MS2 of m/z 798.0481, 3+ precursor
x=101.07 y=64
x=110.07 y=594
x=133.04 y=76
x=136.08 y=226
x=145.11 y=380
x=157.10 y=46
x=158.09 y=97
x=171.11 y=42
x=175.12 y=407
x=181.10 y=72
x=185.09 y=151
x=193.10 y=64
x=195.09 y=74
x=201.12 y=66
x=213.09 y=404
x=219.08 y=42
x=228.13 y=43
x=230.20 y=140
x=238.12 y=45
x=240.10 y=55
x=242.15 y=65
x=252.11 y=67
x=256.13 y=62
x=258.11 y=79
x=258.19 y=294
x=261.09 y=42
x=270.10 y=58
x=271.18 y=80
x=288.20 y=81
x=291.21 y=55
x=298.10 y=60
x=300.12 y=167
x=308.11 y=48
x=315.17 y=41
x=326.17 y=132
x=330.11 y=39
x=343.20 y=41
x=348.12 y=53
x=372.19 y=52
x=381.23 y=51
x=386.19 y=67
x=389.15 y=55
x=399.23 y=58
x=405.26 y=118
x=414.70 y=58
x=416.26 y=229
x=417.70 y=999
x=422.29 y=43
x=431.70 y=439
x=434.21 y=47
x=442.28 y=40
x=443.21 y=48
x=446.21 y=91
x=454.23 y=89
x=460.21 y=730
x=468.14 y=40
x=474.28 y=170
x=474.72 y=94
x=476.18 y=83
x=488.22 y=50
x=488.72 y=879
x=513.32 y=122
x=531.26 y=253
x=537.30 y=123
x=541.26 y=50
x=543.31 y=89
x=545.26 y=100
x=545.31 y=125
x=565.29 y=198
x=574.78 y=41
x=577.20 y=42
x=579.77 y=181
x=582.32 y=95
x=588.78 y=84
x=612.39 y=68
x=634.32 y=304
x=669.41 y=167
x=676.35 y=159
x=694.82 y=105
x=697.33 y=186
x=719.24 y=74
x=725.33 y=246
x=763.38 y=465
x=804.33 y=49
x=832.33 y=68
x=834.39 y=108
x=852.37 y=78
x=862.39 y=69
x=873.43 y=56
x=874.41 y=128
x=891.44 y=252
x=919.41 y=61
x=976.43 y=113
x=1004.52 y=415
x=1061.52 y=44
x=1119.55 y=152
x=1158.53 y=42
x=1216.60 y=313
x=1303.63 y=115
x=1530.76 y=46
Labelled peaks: 175.12 y_1 +R | 288.20 y_2 +I | 416.26 y_3 +Q | 545.31 y_4 +E | 676.35 y_5 +M | 763.38 y_6 +S | 891.44 y_7 +Q | 1004.52 y_8 +L | 1119.55 y_9 +D | 1216.60 y_10 +P | 1303.63 y_11 +S | 1530.76 y_14 +GGL | 258.19 b_1 +(+144.10)-I | 405.26 b_2 +F | 565.29 b_3 +C(+57.02) | 725.33 b_4 +C(+57.02) | 862.39 b_5 +H | 431.70 b_5++ | 919.41 b_6 +G | 460.21 b_6++ | 976.43 b_7 +G | 488.72 b_7++ | 545.26 b_8++ +L | 588.78 b_9++ +S | 694.82 b_11++ +PD | 158.09 y_1-NH3 | 271.18 y_2-NH3 | 399.23 y_3-NH3 | 873.43 y_7-H2O | 874.41 y_7-NH3 | 1158.53 b_9-H2O | 579.77 b_9-H2O++ | 230.20 a_1 | 537.30 a_3 | 697.33 a_4 | 834.39 a_5 | 157.10 int. SP-CO | 171.11 int. GL | 185.09 int. SP | 195.09 int. HG | 201.12 int. LS | 213.09 int. PD | 219.08 int. SM | 228.13 int. GGL | 240.10 int. EQ-H2O | 242.15 int. LQ | 252.11 int. HGG | 258.11 int. EQ | 261.09 int. ME | 270.10 int. C(+57.02)H-CO | 298.10 int. C(+57.02)H | 300.12 int. SPD | 308.11 int. FC(+57.02) | 315.17 int. GGLS | 326.17 int. PDL | 330.11 int. SME-H2O | 348.12 int. SME | 389.15 int. MEQ | 454.23 int. PDLQ | 468.14 int. FC(+57.02)C(+57.02) | 476.18 int. QSME | 541.26 int. PDLQS | 101.07 imm(Q) | 110.07 imm(H) | 133.04 imm(C(cam)) | 145.11 tag ion
Proposed sequence: (+144.10)-IFC(+57.02)C(+57.02)HGGLSPDLQSMEQIR
Certainty: very strong, 99%
PTMs: an iTRAQ 4-plex tag on the N-terminus, carbamidomethylation on C3 and carbamidomethylation on C4 | Molecular formula: C98[13C]3H162N29[15N]O31S3 | Theoretical neutral mass: 2391.1255 Da | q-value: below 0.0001 | Order taken from the database: none

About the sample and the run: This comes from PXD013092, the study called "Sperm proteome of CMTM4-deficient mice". organism=Mus musculus. Sample conditions: material: sperm; itraq mix: Cmtm4 knockout and wild type. Proteolysis was carried out with trypsin. These spectra were measured on Q Exactive.